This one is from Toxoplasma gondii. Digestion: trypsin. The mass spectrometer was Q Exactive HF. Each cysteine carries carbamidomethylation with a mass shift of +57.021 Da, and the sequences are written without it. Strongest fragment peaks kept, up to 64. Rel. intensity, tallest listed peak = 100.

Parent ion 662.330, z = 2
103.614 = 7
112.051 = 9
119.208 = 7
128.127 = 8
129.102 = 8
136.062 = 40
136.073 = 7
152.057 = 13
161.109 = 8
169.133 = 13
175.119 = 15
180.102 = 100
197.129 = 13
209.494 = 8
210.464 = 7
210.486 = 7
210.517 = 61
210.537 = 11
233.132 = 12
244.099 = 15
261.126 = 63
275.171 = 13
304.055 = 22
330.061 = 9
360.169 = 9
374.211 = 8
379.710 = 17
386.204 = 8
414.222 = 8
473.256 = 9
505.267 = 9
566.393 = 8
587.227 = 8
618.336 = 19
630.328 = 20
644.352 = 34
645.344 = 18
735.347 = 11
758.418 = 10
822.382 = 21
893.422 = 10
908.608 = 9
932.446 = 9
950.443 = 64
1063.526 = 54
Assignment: IM[Oxidation]IGASTETEQK - 0.90
Modified residues: oxidation on M2; Theoretical neutral mass: 1322.6388 Da; Bond coverage: 7 of 11; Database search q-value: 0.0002; Neutral mass: 1322.645 Da; Stretches of unproven order: I1-M2, T7-E8, T9-E10, Q11-K12
Annotated peaks: 129.102 y1-H2O, 197.129 b2-CH4SO, 233.132 a2, 261.126 b2, 275.171 y2, 374.211 b3, 386.204 y3-H2O, 505.267 y4, 630.328 p-CH4SO++, 735.347 y6, 822.382 y7, 893.422 y8, 950.443 y9, 1063.526 y10